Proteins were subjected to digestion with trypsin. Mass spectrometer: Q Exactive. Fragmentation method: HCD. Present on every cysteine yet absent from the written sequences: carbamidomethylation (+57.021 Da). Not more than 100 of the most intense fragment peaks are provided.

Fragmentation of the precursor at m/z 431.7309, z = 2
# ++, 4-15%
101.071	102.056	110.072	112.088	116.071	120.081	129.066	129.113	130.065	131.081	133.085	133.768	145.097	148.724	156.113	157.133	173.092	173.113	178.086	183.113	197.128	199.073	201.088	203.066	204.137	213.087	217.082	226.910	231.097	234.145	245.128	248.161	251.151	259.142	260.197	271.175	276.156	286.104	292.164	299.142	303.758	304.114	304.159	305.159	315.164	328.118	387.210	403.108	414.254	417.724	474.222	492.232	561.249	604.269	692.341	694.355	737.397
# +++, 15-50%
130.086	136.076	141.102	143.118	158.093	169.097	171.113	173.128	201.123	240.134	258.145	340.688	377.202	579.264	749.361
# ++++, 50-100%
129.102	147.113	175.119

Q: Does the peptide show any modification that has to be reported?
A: No, there is none to report.

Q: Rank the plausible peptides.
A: LGLSDTEK
ID confidence: very strong

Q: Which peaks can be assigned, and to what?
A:
147.113,y1
276.156,y2
377.202,y3
492.232,y4
579.264,y5
692.341,y6
749.361,y7
171.113,b2
129.102,y1-H2O
130.086,y1-NH3
258.145,y2-H2O
474.222,y4-H2O
561.249,y5-H2O
143.118,a2
286.104,internal SDT-H2O
304.114,internal SDT
102.056,Imm-E